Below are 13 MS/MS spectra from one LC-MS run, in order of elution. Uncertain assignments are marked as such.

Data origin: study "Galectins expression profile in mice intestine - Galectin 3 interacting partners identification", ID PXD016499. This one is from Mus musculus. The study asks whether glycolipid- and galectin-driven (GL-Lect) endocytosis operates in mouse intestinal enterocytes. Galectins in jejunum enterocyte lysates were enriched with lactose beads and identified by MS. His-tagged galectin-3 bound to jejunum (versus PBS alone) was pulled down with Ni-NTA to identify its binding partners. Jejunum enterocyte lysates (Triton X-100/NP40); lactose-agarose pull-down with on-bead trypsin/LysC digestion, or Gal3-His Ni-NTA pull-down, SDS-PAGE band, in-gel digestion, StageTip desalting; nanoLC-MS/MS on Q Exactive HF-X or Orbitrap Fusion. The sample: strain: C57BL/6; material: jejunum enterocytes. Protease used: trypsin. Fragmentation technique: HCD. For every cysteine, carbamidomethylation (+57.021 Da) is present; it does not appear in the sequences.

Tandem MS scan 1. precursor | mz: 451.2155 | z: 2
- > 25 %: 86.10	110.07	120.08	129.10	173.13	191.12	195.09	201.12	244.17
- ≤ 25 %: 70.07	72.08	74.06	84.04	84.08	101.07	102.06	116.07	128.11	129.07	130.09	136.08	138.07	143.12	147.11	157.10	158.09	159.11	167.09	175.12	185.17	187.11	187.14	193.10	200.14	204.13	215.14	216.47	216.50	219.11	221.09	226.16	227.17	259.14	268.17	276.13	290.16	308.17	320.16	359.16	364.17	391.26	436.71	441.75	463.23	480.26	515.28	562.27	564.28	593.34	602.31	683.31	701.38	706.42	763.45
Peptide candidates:
- AFGYVCGK, probability 0.99
Backbone bonds with an ion: 6 of 7
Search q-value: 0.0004
From protein: Disabled homolog 1 (Dab1, P97318)
Organism: Mus musculus
Peak labels:
* 120.08 = F immonium
* 191.12 = a2
* 129.10 = y1-H2O
* 72.08 = V immonium
* 147.11 = y1
* 136.08 = Y immonium
* 364.17 = y3
* 84.08 = K-NH3 immonium
* 130.09 = y1-NH3
* 683.31 = y6
* 187.11 = y2-NH3
* 463.23 = y4
* 219.11 = b2
* 204.13 = y2
* 320.16 = internal GYV
* 276.13 = b3
Apparently also in the isolation window: HGIIGFTR, 2+, precursor 450.76. Ions: y1 175.12, b2 195.09, b3 308.17, y4 480.26, y5 593.34, y7 763.45

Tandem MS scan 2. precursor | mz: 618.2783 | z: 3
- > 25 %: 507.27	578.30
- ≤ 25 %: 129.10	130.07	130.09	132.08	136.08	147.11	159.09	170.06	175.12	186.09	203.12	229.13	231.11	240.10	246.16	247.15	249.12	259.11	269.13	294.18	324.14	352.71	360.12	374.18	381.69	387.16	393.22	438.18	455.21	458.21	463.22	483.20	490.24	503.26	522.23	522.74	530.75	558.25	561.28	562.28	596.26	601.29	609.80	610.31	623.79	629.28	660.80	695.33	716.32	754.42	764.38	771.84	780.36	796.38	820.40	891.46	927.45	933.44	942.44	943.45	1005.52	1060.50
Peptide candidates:
- EFQQSNWHTVGCGFR, probability 0.90
Backbone bonds with an ion: 6 of 14
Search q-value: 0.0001
From protein: Methionine adenosyltransferase 2 subunit beta (Mat2b, Q99LB6)
Organism: Mus musculus
Peak labels:
* 175.12 = y1
* 159.09 = W immonium
* 796.38 = y7
* 596.26 = y5
* 249.12 = a2
* 933.44 = y8
* 716.32 = y12-NH3++
* 695.33 = y6
* 387.16 = b3-H2O
* 660.80 = y11++
* 259.11 = b2-H2O
* 629.28 = b10++
* 458.21 = y8-H2O++

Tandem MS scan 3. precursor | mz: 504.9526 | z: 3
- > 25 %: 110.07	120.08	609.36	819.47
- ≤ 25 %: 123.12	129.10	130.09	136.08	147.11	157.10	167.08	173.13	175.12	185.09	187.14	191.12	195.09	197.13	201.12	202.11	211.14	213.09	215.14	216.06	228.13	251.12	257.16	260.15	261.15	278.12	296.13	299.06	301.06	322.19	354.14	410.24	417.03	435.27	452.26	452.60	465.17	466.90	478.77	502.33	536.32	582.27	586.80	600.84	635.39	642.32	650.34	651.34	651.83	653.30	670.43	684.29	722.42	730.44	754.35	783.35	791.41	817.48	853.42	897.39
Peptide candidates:
- TGHPFRFPLVSVR, probability 0.90
Backbone bonds with an ion: 4 of 12
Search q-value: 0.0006
From protein: FAD synthase (Flad1, Q8R123)
Organism: Mus musculus
Peak labels:
* 609.36 = y10++
* 110.07 = H immonium
* 120.08 = F immonium
* 175.12 = y1
* 296.13 = b3
* 670.43 = y6
* 452.60 = y11+++ isotope
* 452.26 = y11+++
* 600.84 = y10-NH3++
* 278.12 = b3-H2O
* 257.16 = y2-NH3
Apparently also in the isolation window: DPESEHPSVTLFR, 3+, precursor 505.25. Ions: b2 213.09, y2 322.19, y3 435.27, y4 536.32, y5 635.39, y6 722.42, y7 819.47

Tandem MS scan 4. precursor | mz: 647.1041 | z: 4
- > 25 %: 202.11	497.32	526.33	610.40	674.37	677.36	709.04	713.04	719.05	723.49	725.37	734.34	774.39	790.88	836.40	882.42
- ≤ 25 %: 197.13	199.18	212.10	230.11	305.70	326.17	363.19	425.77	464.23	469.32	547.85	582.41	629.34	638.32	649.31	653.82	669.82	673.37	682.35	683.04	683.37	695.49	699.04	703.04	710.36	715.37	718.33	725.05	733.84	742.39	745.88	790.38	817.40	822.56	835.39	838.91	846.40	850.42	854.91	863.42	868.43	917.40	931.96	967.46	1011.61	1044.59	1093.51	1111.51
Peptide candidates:
- RLNIIIVSEGAIDM[Oxidation]QNKPITSEK, probability 0.99
Backbone bonds with an ion: 12 of 22
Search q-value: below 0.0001
From protein: ATP-dependent 6-phosphofructokinase, platelet type (Pfkp, Q9WUA3)
Organism: Mus musculus
Peak labels:
* 610.40 = b5
* 723.49 = b6
* 497.32 = b4
* 774.39 = y14++
* 882.42 = y16++
* 674.37 = y6
* 822.56 = b7
* 695.49 = a6
* 710.36 = y12++
* 742.39 = y14-CH4SO++
* 464.23 = y4
* 653.82 = y11++
* 850.42 = y16-CH4SO++
* 931.96 = y17++
* 838.91 = y15++
* 745.88 = y13++
* 305.70 = b5++
* 582.41 = a5
* 469.32 = a4
* 363.19 = y3

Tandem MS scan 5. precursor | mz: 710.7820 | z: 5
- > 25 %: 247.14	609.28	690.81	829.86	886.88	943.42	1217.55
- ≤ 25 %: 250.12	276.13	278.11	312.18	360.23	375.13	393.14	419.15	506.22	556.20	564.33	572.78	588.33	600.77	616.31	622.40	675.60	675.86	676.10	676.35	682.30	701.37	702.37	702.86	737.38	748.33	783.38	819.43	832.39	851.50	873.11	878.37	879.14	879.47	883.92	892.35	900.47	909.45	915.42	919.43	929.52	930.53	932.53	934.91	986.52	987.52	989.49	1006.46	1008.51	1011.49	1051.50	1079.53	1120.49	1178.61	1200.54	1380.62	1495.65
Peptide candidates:
- IPALLNTQPM[Oxidation]LQLEYTATDRHPQALKDVQTK, probability 0.60
Peak labels:
* 900.47 = y23+++
* 930.53 = b9-H2O
* 851.50 = b8
* 987.52 = b26+++
* 986.52 = y17++
* 564.33 = y10++
* 622.40 = b6

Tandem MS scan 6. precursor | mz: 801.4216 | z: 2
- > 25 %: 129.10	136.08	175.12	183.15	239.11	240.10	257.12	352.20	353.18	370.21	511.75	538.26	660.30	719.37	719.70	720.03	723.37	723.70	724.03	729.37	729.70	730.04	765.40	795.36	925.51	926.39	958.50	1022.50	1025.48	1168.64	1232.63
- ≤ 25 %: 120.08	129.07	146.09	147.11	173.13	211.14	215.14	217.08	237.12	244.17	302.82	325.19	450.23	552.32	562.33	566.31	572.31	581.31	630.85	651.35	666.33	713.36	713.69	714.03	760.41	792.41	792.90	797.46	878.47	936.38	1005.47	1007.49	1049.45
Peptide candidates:
- QQLPLPGEM[Oxidation]NAFLK, probability 0.90
Backbone bonds with an ion: 4 of 13
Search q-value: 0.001
From protein: Myosin XVB (Myo15b, I7HPW8)
Organism: Mus musculus
Peak labels:
* 1022.50 = y9
* 257.12 = b2
* 1232.63 = y11
* 240.10 = b2-NH3
* 958.50 = y9-CH4SO
* 239.11 = b2-H2O
* 352.20 = b3-H2O
* 370.21 = b3
* 353.18 = b3-NH3
* 511.75 = y9++
* 1168.64 = y11-CH4SO
* 129.10 = y1-H2O
* 147.11 = y1
* 120.08 = F immonium
* 450.23 = b4-NH3
* 792.90 = precursor-NH3++
* 792.41 = precursor-H2O++
* 562.33 = b5-H2O
* 1005.47 = y9-NH3
Apparently also in the isolation window: TVM[Oxidation]AHGCYLSEEELNIFSER, 3+, precursor 801.03. Ions: y1 175.12, y4 538.26, y5 651.35, y7 878.47, b9 1049.45

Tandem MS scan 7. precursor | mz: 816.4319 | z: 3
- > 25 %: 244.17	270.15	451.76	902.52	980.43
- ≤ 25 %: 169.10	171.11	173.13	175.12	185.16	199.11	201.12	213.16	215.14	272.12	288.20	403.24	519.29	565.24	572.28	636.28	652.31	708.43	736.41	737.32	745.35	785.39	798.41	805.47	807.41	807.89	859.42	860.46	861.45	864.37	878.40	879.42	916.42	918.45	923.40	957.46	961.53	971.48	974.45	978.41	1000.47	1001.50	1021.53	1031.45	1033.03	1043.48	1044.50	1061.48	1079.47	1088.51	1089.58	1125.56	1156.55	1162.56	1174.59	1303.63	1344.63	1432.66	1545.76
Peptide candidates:
- SVLDHTSSFSLEELPPPVHLSR, probability 0.90
Backbone bonds with an ion: 9 of 21
Peak labels:
* 902.52 = y8
* 451.76 = y8++
* 805.47 = y7
* 1432.66 = b13
* 175.12 = y1
* 403.24 = y7++
* 1043.48 = b10-H2O
* 1061.48 = b10
* 1303.63 = b12
* 974.45 = b9
* 652.31 = b12++
* 1545.76 = b14
* 708.43 = y6
* 169.10 = b2-H2O
* 1174.59 = b11
* 1156.55 = b11-H2O

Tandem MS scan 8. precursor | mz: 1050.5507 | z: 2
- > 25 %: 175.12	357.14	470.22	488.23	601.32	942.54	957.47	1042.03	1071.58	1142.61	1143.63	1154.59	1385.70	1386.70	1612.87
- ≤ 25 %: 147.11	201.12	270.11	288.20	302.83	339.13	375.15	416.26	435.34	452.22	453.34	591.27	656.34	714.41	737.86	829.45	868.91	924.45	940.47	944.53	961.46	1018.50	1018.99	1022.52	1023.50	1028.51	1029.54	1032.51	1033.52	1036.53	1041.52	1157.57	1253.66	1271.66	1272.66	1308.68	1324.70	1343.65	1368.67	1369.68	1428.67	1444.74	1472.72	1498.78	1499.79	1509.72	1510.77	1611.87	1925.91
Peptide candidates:
- RQLEESVDSLGEELVQLR, probability 0.90
Backbone bonds with an ion: 7 of 17
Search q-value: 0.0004
From protein: Kinesin-1 heavy chain (Kif5b, Q61768)
Organism: Mus musculus
Peak labels:
* 1143.63 = y10
* 1042.03 = precursor-NH3++
* 957.47 = b8
* 175.12 = y1
* 656.34 = b5
* 416.26 = y3
* 1343.65 = b12
* 1444.74 = y13
* 288.20 = y2
* 1157.57 = b10

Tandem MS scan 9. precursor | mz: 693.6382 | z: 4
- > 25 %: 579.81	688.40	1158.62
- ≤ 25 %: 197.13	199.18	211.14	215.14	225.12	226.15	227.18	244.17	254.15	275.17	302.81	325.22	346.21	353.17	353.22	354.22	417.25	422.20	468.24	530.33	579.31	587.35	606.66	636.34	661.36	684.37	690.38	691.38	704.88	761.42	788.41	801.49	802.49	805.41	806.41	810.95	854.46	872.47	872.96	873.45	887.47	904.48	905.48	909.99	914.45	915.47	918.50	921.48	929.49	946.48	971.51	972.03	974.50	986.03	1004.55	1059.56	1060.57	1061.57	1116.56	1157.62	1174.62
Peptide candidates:
- ILESDRKEPLFGISTGNIITGLAAGAK, probability 0.90
Backbone bonds with an ion: 11 of 26
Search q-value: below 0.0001
From protein: Carbamoyl-phosphate synthase [ammonia], mitochondrial (Cps1, Q8C196)
Organism: Mus musculus
Peak labels:
* 688.40 = y8
* 929.49 = b17++
* 199.18 = a2
* 587.35 = y7
* 986.03 = b18++
* 227.18 = b2
* 346.21 = y4
* 872.47 = b16++
* 417.25 = y5
* 971.51 = b8
* 275.17 = y3
* 684.37 = b12-H2O++
* 530.33 = y6
Apparently also in the isolation window: IIPGVVDGEFLPK, 2+, precursor 692.40. Ions: y2 244.17, y6 690.38, y7 805.41, y8 904.48, y10 1060.57, y11 1157.62

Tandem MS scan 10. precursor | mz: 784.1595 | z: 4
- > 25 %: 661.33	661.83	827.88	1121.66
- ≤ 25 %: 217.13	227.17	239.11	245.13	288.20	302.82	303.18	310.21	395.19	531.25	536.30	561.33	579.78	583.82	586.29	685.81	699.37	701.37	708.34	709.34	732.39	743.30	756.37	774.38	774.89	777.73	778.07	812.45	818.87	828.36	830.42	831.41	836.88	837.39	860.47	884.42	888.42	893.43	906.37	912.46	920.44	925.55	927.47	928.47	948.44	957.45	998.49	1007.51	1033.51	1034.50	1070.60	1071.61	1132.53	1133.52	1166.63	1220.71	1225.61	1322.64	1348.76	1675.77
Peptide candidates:
- HTPPDVEREPPDQSSIQVPVLLLEYFK, probability 0.90
Backbone bonds with an ion: 12 of 26
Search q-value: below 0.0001
From protein: E3 ubiquitin-protein ligase DTX3L (Dtx3l, Q3UIR3)
Organism: Mus musculus
Peak labels:
* 1121.66 = y9
* 827.88 = b15-H2O++
* 239.11 = b2
* 957.45 = b17++
* 828.36 = b15-NH3++
* 925.55 = y7
* 893.43 = b16++
* 561.33 = y9++
* 836.88 = b15++
* 812.45 = y6
* 699.37 = y5
* 685.81 = b12++
* 948.44 = b17-H2O++
* 1220.71 = y10
* 310.21 = internal PVL
* 884.42 = b16-H2O++
* 531.25 = b9++
* 1348.76 = y11
* 586.29 = y4
* 579.78 = b10++

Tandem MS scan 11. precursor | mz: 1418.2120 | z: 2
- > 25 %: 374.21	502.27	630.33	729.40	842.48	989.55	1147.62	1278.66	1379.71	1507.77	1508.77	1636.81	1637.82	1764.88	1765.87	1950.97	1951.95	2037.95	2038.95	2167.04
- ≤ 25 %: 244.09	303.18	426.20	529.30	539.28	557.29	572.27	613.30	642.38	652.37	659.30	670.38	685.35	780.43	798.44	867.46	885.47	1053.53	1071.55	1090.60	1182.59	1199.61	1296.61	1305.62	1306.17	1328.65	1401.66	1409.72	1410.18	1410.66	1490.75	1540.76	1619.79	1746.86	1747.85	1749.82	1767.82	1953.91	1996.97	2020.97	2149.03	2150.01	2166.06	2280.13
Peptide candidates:
- LLGEGSLQSWQEQTMGTFLVQQAQR, probability 0.99
Backbone bonds with an ion: 18 of 24
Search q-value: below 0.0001
From protein: Myosin XVB (Myo15b, I7HPW8)
Organism: Mus musculus
Peak labels:
* 630.33 = y5
* 1147.62 = y10
* 1765.87 = y15 isotope
* 1637.82 = y14 isotope
* 729.40 = y6
* 1379.71 = y12
* 1764.88 = y15
* 1636.81 = y14
* 1278.66 = y11
* 842.48 = y7
* 1508.77 = y13 isotope
* 1507.77 = y13
* 502.27 = y4
* 989.55 = y8
* 374.21 = y3
* 1950.97 = y16
* 303.18 = y2
* 798.44 = b8
* 1090.60 = y9
* 1747.85 = y15-NH3
* 539.28 = b6-H2O
* 2166.06 = y18
* 1199.61 = b11
* 867.46 = b9-H2O
* 1490.75 = y13-NH3
* 2020.97 = y17-NH3
* 670.38 = b7
* 613.30 = y5-NH3
* 642.38 = a7
* 652.37 = b7-H2O
* 1619.79 = y14-NH3
* 885.47 = b9
* 1746.86 = y15-H2O
* 557.29 = b6
* 780.43 = b8-H2O
* 1328.65 = b12
* 1053.53 = b10-H2O
* 1071.55 = b10
* 244.09 = internal GEG
* 1296.61 = y23-NH3++
* 529.30 = a6

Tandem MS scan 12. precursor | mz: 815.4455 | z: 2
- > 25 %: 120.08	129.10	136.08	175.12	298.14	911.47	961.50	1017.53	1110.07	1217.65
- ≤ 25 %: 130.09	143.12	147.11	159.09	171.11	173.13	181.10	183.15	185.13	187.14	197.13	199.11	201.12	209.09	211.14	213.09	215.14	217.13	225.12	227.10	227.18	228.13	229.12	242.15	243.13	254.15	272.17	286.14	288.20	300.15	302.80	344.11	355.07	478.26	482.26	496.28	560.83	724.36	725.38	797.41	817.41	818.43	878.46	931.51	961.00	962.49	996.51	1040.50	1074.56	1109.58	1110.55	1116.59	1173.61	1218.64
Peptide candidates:
- EIGLTVPFLEQDLR, probability 0.99
Backbone bonds with an ion: 6 of 13
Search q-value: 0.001
From protein: Apolipoprotein L 10A (Apol10a, Q8CCA5)
Organism: Mus musculus
Peak labels:
* 1017.53 = y8
* 120.08 = F immonium
* 175.12 = y1
* 1217.65 = y10
* 215.14 = a2
* 288.20 = y2
* 225.12 = b2-H2O
* 496.28 = b5-H2O
* 300.15 = b3
* 243.13 = b2

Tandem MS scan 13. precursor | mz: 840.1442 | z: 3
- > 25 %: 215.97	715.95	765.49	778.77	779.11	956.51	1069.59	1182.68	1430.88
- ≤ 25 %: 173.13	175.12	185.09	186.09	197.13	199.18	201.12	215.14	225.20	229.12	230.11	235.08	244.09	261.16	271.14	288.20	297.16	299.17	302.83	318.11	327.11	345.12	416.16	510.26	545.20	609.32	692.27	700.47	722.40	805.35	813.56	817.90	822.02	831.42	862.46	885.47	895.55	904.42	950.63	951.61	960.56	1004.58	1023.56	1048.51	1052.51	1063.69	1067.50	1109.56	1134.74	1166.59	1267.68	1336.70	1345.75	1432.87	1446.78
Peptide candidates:
- IAPSCAEFLVPAQALHLTVVLLR, probability 0.99
Backbone bonds with an ion: 12 of 22
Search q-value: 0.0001
From protein: Leukocyte receptor cluster member 9 (Leng9, Q8BTN6)
Organism: Mus musculus
Peak labels:
* 715.95 = y13++
* 1430.88 = y13
* 779.11 = y21+++ isotope
* 765.49 = y14++
* 778.77 = y21+++
* 950.63 = y8
* 813.56 = y7
* 545.20 = internal PSCAE
* 175.12 = y1
* 700.47 = y6
* 692.27 = internal PSCAEF
* 822.02 = y15++
* 895.55 = y16++
* 327.11 = internal PSC-H2O
* 345.12 = internal PSC
* 416.16 = internal APSC
* 288.20 = y2
* 1063.69 = y9
* 297.16 = internal PAQ
* 271.14 = internal AQA
* 1134.74 = y10
Apparently also in the isolation window: M[Oxidation]STYLLAYIVSEFK, 2+, precursor 840.93. Ions: b2 235.08, y4 510.26, y5 609.32, y7 885.47, y8 956.51, y9 1069.59, y10 1182.68, y11 1345.75, y12 1446.78